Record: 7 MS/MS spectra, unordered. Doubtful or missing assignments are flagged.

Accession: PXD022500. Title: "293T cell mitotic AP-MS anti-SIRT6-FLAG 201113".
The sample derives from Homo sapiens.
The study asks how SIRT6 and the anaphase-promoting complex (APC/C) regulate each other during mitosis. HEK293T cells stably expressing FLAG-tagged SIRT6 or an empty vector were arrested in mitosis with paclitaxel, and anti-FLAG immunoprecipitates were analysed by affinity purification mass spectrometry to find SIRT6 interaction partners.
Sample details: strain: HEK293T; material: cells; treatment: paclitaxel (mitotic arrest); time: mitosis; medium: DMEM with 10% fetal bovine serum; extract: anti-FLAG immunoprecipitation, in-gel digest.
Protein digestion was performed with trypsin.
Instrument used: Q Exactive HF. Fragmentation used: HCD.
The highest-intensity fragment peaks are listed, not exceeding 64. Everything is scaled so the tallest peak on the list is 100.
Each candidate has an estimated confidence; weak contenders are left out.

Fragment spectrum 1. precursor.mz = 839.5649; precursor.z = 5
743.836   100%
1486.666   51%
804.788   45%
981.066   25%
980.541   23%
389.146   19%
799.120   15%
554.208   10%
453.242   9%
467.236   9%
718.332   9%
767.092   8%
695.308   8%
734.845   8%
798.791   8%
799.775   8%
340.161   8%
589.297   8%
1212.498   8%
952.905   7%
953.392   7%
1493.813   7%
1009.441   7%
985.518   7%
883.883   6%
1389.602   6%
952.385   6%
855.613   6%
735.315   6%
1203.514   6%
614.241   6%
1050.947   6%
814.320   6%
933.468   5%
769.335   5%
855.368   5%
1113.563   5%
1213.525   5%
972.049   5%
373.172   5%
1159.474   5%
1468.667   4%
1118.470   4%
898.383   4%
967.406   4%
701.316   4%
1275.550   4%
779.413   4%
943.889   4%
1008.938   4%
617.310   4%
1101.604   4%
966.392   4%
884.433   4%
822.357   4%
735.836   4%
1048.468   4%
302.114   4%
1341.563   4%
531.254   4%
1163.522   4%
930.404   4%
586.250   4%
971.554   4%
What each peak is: none
Match: no reliable match

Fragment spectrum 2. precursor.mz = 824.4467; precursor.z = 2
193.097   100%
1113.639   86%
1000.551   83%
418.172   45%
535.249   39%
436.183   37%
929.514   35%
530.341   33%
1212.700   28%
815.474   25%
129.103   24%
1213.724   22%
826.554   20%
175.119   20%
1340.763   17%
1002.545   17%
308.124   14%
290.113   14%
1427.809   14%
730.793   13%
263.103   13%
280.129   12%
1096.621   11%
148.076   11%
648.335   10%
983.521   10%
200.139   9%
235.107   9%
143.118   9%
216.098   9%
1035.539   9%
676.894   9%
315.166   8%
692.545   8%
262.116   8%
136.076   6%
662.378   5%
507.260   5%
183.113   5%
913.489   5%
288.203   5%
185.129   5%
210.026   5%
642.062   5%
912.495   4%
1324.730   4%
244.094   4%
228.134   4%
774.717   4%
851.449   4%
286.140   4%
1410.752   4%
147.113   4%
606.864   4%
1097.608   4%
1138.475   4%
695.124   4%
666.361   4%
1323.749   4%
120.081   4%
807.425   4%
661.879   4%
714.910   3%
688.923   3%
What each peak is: 136.076: imm(Y), 175.119: y1, 185.129: internal-LA, 193.097: a1, 200.139: internal-QV-28, 216.098: internal-SQ, 228.134: internal-QV, 280.129: a2, 286.140: internal-GLD, 288.203: y2, 290.113: b2-18, 308.124: b2, 315.166: internal-SQV, 418.172: b3-18, 436.183: b3, 507.260: a4, 530.341: y4, 535.249: b4, 648.335: b5, 661.879: y12-18^2, 662.378: y12-17^2, 815.474: y7, 912.495: y8-17, 929.514: y8, 983.521: y9-17, 1000.551: y9, 1096.621: y10-17, 1113.639: y10, 1212.700: y11, 1323.749: y12-17, 1340.763: y12, 1427.809: y13
Match: (+57.02)-YSQVLANGLDNKLR
Certainty: 0.90
Modified residues: carbamidomethylation on the N-terminus; Cleavages seen: 10 of 13; Protein: Small ribosomal subunit protein uS13 (RPS18, P62269)

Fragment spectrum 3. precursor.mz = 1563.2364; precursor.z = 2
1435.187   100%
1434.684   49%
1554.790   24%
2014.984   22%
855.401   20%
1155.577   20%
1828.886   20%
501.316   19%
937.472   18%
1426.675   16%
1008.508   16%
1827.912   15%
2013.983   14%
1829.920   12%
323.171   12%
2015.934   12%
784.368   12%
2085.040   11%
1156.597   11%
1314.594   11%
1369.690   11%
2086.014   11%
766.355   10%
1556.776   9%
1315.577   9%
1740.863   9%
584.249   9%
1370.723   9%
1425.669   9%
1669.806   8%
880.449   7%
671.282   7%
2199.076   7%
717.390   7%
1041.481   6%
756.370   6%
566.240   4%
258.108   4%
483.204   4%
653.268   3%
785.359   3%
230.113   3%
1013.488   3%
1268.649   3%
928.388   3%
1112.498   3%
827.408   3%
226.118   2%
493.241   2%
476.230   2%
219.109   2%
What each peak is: 226.118: internal-PQ, 230.113: a2, 258.108: b2, 323.171: internal-PPQ, 483.204: internal-PPQC(+57.02), 501.316: y4, 584.249: internal-PPQC(+57.02)T, 671.282: internal-PPQC(+57.02)TS, 717.390: y6, 880.449: y7, 928.388: b8, 937.472: y8, 1008.508: y9, 1041.481: b9, 1112.498: b10, 1155.577: y10, 1268.649: y11, 1369.690: y12, 1425.669: y26-18^2, 1434.684: y26^2, 1435.187: y26^2 13C, 1554.790: y14, 1669.806: y15, 1740.863: y16, 1827.912: y17, 2013.983: y18, 2014.984: y18 13C, 2085.040: y19
Match: (+57.02)-AEPPQC(+57.02)TSLAWSADGQTLFAGYTDNLVR
Certainty: 0.55
Could also be: AE(+57.02)PPQC(+57.02)TSLAWSADGQTLFAGYTDNLVR - 0.15; none of these - 0.30

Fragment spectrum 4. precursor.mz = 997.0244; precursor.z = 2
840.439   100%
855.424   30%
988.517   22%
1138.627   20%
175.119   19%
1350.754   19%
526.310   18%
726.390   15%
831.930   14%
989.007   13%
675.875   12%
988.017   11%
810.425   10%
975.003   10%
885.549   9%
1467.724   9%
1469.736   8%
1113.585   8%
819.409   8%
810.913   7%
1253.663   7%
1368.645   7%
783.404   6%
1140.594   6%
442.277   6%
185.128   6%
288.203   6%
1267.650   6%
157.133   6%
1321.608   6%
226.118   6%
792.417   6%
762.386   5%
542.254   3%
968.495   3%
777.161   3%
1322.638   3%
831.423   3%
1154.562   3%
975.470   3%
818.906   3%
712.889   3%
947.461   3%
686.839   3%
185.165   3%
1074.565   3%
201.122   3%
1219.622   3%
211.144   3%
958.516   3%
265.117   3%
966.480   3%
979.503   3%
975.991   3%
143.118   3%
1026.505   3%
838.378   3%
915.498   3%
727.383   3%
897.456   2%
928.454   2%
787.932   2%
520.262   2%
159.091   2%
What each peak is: 157.133: a2, 175.119: y1, 185.128: b2, 288.203: y2, 526.310: y4, 726.390: y6, 855.424: b8, 988.017: precursor-18^2, 988.517: precursor-17^2, 1267.650: b12, 1467.724: b14
Match: AIEPPPLDAVIEAEHTLR and a sodium ion in place of a proton (+21.982 Da), position not fixed by the fragments
Certainty: 0.40
Could also be: none of these - 0.60

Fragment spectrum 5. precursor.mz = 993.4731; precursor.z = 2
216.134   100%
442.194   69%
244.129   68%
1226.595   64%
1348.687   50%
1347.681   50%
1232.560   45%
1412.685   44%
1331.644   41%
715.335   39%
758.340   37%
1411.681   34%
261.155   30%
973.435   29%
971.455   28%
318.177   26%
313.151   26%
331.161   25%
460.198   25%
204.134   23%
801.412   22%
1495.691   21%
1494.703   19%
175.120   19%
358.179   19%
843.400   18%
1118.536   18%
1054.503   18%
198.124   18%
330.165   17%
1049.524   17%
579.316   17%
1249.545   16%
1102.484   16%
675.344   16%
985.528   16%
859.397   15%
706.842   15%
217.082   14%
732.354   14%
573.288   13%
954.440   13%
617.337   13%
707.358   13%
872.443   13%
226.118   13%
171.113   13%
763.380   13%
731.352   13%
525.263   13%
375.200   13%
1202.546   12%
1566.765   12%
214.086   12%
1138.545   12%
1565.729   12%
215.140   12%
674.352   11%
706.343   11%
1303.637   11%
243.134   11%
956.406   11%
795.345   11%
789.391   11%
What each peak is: 175.120: y1, 375.200: y3, 715.335: y6, 843.400: y7, 954.440: y8-17, 971.455: y8, 1118.536: y9, 1232.560: y10, 1331.644: y11, 1494.703: y12, 1565.729: y13
Match: SLGYAYVNFQQPAD(+57.02)AER
Certainty: 0.70
Could also be: none of these - 0.30

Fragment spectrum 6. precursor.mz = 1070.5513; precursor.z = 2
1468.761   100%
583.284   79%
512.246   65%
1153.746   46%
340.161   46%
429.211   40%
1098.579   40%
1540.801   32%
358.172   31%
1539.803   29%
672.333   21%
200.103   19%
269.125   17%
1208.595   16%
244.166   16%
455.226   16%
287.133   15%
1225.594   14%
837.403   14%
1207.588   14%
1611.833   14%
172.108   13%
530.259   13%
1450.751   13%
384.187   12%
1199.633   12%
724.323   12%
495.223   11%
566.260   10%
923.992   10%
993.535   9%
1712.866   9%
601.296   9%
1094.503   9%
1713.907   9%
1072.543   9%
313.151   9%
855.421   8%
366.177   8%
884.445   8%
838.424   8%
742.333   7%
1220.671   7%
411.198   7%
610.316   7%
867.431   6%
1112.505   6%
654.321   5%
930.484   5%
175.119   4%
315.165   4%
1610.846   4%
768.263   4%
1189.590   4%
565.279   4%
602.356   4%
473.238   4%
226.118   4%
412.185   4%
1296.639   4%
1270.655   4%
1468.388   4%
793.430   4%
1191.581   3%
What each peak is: 172.108: a2, 200.103: b2, 244.166: y2, 269.125: b3-18, 287.133: b3, 315.165: internal-AATA, 340.161: b4-18, 358.172: b4, 411.198: b5-18, 429.211: b5, 512.246: b6-18, 530.259: b6, 583.284: b7-18, 601.296: b7, 602.356: y6, 654.321: b8-18, 672.333: b8, 930.484: y9, 1098.579: y11, 1199.633: y12, 1270.655: y13, 1450.751: y15-18, 1468.761: y15, 1539.803: y16, 1540.801: y16 13C, 1610.846: y17
Match: (+57.02)-AASAATAAPTATPAAQESGTIPK
Certainty: 0.75
Could also be: none of these - 0.25

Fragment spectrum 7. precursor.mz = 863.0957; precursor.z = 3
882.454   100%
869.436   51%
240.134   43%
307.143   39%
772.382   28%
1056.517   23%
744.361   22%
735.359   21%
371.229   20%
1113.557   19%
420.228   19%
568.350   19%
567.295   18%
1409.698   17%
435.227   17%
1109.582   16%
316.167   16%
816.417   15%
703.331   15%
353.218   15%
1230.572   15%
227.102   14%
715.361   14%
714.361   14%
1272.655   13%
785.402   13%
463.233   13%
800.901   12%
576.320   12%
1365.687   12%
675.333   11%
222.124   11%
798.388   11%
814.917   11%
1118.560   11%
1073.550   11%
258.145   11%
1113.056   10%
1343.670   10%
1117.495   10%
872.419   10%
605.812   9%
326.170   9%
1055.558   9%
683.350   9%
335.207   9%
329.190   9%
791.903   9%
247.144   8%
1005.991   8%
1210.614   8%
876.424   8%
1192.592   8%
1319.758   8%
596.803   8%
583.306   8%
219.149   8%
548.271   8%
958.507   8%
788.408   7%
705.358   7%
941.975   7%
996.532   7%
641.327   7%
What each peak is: 240.134: b2-18, 258.145: b2, 307.143: y2, 316.167: internal-PAF, 353.218: b3-18, 371.229: b3, 420.228: y3, 463.233: internal-PAFF, 567.295: y4, 576.320: internal-PAFFL, 583.306: b5-18, 705.358: y11^2, 714.361: y5, 785.402: y6, 798.388: y12^2, 882.454: y7, 1109.582: y9, 1272.655: y10, 1409.698: y11
Match: EKLTELMFE(+57.02)HYNIPAFFLC(+57.02)K
Certainty: 0.50
Could also be: EKLTELM(+57.02)FEHYNIPAFFLC(+57.02)K - 0.20; none of these - 0.30